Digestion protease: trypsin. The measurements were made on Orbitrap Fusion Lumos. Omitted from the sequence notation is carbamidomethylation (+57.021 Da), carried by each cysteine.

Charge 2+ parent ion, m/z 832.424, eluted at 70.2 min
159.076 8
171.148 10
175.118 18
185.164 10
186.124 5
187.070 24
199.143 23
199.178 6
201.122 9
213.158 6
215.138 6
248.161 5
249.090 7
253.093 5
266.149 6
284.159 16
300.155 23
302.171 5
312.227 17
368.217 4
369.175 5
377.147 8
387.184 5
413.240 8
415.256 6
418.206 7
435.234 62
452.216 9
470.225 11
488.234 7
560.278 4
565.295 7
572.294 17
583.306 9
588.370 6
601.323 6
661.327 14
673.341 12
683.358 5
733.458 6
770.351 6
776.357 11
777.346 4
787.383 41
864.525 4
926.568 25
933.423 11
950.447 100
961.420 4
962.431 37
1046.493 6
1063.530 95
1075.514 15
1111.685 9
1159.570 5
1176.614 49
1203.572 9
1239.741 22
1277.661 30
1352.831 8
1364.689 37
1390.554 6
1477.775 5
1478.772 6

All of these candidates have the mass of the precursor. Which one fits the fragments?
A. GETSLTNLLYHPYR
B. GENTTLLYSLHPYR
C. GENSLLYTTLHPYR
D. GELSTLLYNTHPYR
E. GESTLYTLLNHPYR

The answer is D, GELSTLLYNTHPYR.

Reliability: 0.99
Ion assignments: {"175.118": "y(1)", "435.234": "y(3)", "572.294": "y(4)", "673.341": "y(5)", "787.383": "y(6)", "950.447": "y(7)", "1063.530": "y(8)", "1176.614": "y(9)", "1277.661": "y(10)", "1364.689": "y(11)", "1477.775": "y(12)", "187.070": "b(2)", "300.155": "b(3)", "387.184": "b(4)", "488.234": "b(5)", "601.323": "b(6)", "418.206": "y(3)-NH3", "770.351": "y(6)-NH3", "933.423": "y(7)-NH3", "369.175": "b(4)-H2O", "470.225": "b(5)-H2O", "583.306": "b(6)-H2O", "159.076": "a(2)", "201.122": "internal LS", "215.138": "internal TL", "284.159": "internal LST-H2O", "302.171": "internal LST", "415.256": "internal LSTL", "1478.772": "y(12) isotope"}